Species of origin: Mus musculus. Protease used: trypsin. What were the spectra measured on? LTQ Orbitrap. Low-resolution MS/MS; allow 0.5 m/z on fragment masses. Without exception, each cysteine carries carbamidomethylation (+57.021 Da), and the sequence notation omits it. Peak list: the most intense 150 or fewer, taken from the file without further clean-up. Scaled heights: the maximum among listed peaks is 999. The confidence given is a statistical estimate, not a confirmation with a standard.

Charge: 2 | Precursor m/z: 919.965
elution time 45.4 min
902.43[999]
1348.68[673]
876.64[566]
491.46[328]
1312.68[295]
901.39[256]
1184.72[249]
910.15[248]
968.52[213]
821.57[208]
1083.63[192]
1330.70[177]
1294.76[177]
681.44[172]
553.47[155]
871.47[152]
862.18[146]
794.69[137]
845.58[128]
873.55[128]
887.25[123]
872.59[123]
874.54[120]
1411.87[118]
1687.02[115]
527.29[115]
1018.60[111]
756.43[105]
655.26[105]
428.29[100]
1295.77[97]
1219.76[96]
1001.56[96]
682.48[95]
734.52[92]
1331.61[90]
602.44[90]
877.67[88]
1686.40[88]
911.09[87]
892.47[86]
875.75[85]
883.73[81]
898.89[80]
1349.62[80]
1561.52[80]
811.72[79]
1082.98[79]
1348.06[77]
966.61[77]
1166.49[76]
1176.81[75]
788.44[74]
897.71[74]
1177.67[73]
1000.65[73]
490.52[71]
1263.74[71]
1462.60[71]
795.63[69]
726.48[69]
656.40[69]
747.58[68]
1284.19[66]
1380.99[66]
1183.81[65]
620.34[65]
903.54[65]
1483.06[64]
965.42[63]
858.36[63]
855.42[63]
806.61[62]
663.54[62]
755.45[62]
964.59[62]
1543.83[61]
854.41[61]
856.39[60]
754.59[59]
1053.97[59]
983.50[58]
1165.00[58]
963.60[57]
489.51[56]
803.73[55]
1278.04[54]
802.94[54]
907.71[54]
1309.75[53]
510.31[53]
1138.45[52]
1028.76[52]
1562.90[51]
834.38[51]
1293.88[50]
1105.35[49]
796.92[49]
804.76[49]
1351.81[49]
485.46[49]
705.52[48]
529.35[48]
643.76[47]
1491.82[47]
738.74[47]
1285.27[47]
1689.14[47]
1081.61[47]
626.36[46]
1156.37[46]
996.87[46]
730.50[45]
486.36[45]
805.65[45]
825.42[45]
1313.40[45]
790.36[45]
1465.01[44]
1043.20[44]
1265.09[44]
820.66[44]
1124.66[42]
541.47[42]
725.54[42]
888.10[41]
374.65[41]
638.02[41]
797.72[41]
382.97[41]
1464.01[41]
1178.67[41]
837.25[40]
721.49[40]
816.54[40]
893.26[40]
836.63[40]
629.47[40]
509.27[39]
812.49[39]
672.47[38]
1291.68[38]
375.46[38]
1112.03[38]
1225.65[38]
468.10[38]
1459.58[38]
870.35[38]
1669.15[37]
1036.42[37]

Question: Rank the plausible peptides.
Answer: NLEAVQTDFSNEPLQK(+6.02), almost certain, 99%

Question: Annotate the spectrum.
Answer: b12 = 1348.68, y4 = 491.46, y11 = 1312.68, y10 = 1184.72, y8 = 968.52, y7 = 821.57, y9 = 1083.63, b12-H2O = 1330.70, y11-H2O = 1294.76, b8 = 871.47, y12 = 1411.87, b15 = 1687.02, b5 = 527.29, b9 = 1018.60, b7 = 756.43, b4 = 428.29, y11-H2O isotope = 1295.77, b11 = 1219.76, b9-NH3 = 1001.56, y6 = 734.52, b12-H2O isotope = 1331.61, y5-H2O = 602.44, b12 isotope = 1349.62, b9-H2O = 1000.65, b5-NH3 = 510.31

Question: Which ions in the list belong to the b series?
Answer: b4, b5, b7, b8, b9, b11, b12 and b15.

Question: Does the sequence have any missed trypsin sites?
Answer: Missed cleavages: none.

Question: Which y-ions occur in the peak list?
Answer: y4, y6, y7, y8, y9, y10, y11 and y12.